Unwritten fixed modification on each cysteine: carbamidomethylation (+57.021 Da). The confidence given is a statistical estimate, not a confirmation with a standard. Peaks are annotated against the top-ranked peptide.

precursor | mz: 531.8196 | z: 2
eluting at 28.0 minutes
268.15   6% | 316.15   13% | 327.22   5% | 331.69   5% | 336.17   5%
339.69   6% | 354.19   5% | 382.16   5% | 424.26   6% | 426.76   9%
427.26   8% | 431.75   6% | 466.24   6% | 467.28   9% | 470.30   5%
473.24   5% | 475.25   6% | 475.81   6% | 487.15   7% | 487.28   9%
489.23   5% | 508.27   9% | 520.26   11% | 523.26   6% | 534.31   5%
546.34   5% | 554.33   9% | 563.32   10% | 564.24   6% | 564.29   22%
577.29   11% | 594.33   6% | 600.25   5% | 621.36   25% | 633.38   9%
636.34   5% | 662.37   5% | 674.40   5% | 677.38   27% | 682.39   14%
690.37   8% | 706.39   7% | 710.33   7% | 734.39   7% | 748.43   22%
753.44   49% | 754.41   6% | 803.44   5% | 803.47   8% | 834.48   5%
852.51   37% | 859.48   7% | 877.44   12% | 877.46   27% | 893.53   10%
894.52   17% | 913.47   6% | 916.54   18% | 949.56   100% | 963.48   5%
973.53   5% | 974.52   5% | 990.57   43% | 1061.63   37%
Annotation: 426.76 = y8++; 520.26 = int(PVAHD); 662.37 = a7; 682.39 = y6; 690.37 = b7; 753.44 = y7; 803.44 = b8; 834.48 = y8-H2O; 852.51 = y8; 916.54 = b9; 949.56 = y9
Putative IDs:
1. LPVAHDGLLK | 99%
Modifications: none
Precursor mass error: +1.2 ppm
Share of listed intensity explained: 33%
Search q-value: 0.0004

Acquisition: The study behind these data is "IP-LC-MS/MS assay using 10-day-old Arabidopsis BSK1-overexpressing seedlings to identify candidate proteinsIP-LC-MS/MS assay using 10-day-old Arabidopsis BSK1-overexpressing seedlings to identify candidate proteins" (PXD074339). Sample species: Arabidopsis thaliana. Experimental condition: material: seedlings; time: 10 days; extract: anti-GFP immunoprecipitation. Protease used: trypsin. Which instrument and fragmentation? timsTOF Pro and CID.